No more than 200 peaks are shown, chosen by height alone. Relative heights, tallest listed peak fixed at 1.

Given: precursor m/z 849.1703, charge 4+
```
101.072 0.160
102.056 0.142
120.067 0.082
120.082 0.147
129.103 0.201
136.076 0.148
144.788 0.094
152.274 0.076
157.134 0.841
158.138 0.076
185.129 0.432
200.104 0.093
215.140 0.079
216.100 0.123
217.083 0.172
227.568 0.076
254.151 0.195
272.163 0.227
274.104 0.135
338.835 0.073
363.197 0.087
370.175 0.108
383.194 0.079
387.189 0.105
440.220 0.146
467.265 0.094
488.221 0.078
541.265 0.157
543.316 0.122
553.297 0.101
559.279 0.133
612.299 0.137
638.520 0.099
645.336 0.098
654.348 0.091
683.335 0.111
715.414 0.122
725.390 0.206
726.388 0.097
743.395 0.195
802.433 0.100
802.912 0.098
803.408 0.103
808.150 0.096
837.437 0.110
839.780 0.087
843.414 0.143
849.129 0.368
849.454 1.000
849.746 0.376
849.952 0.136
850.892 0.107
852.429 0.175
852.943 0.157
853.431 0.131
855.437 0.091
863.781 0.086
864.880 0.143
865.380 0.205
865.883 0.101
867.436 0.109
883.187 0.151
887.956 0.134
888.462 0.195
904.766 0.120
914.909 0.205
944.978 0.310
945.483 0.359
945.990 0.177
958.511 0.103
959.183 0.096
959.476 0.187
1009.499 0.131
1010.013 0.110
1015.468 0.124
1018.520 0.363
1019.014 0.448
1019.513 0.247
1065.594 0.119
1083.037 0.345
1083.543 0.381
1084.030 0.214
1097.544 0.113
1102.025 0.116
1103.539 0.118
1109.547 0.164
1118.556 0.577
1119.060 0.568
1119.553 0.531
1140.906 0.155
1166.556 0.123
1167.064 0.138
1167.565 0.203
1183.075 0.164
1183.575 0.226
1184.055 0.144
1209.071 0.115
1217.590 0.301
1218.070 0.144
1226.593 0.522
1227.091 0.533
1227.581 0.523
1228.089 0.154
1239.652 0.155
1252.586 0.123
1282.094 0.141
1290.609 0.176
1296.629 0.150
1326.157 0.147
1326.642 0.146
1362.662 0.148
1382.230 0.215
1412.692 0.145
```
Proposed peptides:
1. ALSEGLTAAQSEAEFNAVLSDSIQKIYQASIT, carrying a potassium ion in place of a proton (+37.956 Da) at an undetermined site (40%)
2. anything else (60%)
Neutral mass: 3392.652 Da
What each peak is: 101.07 (Q immonium), 102.06 (y1-H2O+), 120.07 (y1+), 120.08 (F immonium), 136.08 (Y immonium), 157.13 (a2+), 158.14 (a2+ iso1), 185.13 (b2+), 200.10 (internal-AQ), 215.14 (y2-H2O+), 216.10 (internal-QS), 217.08 (internal-SE), 254.15 (b3-H2O+), 272.16 (b3+), 274.10 (internal-SEG), 383.19 (b4-H2O+), 387.19 (internal-LSEG), 440.22 (b5-H2O+), 553.30 (b6-H2O+), 654.35 (b7-H2O+), 725.39 (b8-H2O+), 726.39 (b8-H2O+ iso1), 743.40 (b8+), 802.91 (y14++), 803.41 (y14++ iso1), 852.43 (y15++), 887.96 (y16++), 888.46 (y16++ iso1), 944.98 (y17++), 945.48 (y17++ iso1), 945.99 (y17++ iso2), 1009.50 (y18-H2O++), 1010.01 (y18-NH3++), 1018.52 (y18++), 1019.01 (y18++ iso1), 1019.51 (y18++ iso2), 1083.04 (y19++), 1083.54 (y19++ iso1), 1109.55 (y20-H2O++), 1118.56 (y20++), 1119.06 (y20++ iso1), 1119.55 (y20++ iso2), 1183.08 (y21++), 1183.58 (y21++ iso1), 1217.59 (y22-H2O++), 1218.07 (y22-NH3++), 1226.59 (y22++), 1227.09 (y22++ iso1), 1282.09 (y23-NH3++), 1290.61 (y23++), 1326.16 (y24++)

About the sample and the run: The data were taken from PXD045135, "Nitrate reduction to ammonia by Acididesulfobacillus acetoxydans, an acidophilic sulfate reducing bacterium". Sample source (organism): Acididesulfobacillus acetoxydans. The peptides come from proteins digested with trypsin. Acquisition: HCD on Orbitrap Exploris 480.